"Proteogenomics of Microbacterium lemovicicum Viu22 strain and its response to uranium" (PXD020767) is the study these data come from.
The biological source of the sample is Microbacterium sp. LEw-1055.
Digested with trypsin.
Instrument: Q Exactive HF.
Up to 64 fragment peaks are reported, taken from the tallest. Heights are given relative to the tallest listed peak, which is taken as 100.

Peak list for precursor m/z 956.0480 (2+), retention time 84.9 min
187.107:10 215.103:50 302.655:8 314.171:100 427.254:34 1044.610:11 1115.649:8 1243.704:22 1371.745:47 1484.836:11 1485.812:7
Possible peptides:
#1 DVVIIGAGAAGLTAANELKK: good
Modified residues: none
Theoretical neutral mass: 1910.0837 Da
Mass error: -1.2 ppm
Intensity explained: 95%
Observed mass: 1910.081 Da
Order not fixed by the main ion series: D1-V2, G6-A7, G8-A9, G11-K20
Annotation:
* 1044.610 = y10
* 1115.649 = y11
* 1243.704 = y13
* 1371.745 = y15
* 1484.836 = y16
* 215.103 = b2
* 314.171 = b3
* 427.254 = b4
* 187.107 = a2